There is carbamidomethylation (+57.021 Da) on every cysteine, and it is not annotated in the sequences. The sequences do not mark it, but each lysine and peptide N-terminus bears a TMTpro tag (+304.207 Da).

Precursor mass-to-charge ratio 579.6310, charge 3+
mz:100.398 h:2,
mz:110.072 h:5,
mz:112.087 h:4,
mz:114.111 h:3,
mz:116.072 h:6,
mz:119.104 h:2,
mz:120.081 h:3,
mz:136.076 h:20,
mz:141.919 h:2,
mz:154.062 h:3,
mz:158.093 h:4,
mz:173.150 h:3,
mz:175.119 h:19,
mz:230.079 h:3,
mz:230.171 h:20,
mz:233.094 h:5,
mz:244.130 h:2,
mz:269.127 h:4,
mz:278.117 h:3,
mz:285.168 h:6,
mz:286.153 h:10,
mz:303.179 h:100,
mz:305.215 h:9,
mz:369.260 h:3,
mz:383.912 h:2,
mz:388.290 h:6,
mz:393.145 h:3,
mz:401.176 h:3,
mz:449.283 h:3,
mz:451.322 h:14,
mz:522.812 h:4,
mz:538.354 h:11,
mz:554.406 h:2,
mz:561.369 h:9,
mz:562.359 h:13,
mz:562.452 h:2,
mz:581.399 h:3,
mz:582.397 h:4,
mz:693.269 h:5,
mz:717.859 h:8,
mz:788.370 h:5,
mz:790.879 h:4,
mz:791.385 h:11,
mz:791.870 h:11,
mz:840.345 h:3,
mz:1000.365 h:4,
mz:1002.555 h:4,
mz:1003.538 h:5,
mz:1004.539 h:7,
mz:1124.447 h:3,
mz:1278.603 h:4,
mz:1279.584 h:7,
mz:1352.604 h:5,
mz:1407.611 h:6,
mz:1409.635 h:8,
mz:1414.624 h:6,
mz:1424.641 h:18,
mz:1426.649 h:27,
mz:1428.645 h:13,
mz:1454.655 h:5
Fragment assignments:
immonium R-NH3 112.087
immonium F 120.081
y1-NH3+ 158.093
y1+ 175.119
y2-H2O+ 285.168
y2-NH3+ 286.153
y2+ 303.179
whole tag 305.215
b1++ 369.260
y3-NH3+ 401.176
b2++ 449.283
b3++ 522.812
y5+ 693.269
b6++ 717.859
y6+ 840.345
y7+ 1000.365
Sequences that fit:
1) KCFDCDQR	0.99
PTMs: only the fixed ones | Calculated mass: 1735.8631 Da | Matched intensity: 38% | Backbone bonds with an ion: 5 of 7 | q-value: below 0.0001 | Protein match: Arf-GAP domain and FG repeat-containing protein 1 (Agfg1, Q8K2K6) | Protein positions: 28-35

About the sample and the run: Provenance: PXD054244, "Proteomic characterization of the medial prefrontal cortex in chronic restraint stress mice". Sampled organism(s): Mus musculus. Conditions of this sample: material: medial prefrontal cortex. The proteins were cleaved with trypsin. The peptides were measured on Orbitrap Fusion Lumos.